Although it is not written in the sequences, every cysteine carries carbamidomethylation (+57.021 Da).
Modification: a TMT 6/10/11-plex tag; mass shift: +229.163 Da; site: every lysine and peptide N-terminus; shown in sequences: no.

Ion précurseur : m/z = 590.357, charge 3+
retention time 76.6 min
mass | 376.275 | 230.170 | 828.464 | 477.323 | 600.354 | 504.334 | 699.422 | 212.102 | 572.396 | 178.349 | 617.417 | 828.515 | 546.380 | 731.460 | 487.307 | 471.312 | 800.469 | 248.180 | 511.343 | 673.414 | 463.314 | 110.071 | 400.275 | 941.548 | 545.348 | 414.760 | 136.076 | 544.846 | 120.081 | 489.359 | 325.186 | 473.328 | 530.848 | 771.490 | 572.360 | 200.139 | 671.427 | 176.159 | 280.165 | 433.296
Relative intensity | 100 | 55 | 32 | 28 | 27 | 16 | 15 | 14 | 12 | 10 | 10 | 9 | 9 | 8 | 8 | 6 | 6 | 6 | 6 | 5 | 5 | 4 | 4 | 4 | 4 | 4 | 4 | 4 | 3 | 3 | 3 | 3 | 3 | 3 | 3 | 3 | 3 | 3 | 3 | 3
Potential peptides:
#1 GIAEVEIPNIQK (99%)
Modifications: only the fixed ones | Monoisotopic mass: 1768.0500 Da | Matched intensity: 73% | Cleavage: one end was not made by the enzyme | Order not fixed by the main ion series: G1-I2
Annotation: 212.102 is int. PN, 230.170 is intact tag, 325.186 is int. IPN, 376.275 is y1, 400.275 is b2, 414.760 is y5++, 471.312 is b3, 487.307 is y2-NH3, 504.334 is y2, 572.360 is a4, 600.354 is b4, 617.417 is y3, 671.427 is a5, 699.422 is b5, 731.460 is y4, 800.469 is a6, 828.464 is b6, 828.515 is y5, 941.548 is b7

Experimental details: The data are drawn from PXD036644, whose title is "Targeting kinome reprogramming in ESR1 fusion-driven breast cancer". Organisms in this study: Homo sapiens and Mus musculus. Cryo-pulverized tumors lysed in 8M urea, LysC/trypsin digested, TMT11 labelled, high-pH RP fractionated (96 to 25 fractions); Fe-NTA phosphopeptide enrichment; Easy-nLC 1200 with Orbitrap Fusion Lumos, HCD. Recorded for this sample: material: patient-derived xenograft tumor; clinical group: ER-positive breast cancer; fraction: 05. The peptides come from proteins digested with trypsin. Fragment ions were generated by HCD.